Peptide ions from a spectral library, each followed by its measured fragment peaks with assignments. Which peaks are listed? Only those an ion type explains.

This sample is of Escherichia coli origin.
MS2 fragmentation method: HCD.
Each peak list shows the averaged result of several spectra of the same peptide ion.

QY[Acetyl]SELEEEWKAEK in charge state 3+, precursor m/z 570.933
101.0712	15	a1
102.0554	50	imm. E
129.1023	100	y1-H2O
130.0863	46	y1-NH3
136.0757	83	imm. Y
147.1128	73	y1
159.0914	23	imm. W
258.1444	13	y2-H2O
306.1451	18	a2
330.1651	13	y3-NH3
347.1922	28	y3
451.2235	13	y7-H2O 2+
475.2892	18	y4
515.7446	16	y8-H2O 2+
564.9283	21	parent-H2O 3+
581.2929	41	y9 2+
636.8090	15	y10-H2O 2+
645.8145	12	y10 2+
661.3673	27	y5
689.3250	59	y11 2+
772.3970	12	y6-H2O
790.4108	23	y6
919.4514	31	y7
1048.4918	27	y8
1161.5790	14	y9
Est. probability: 99%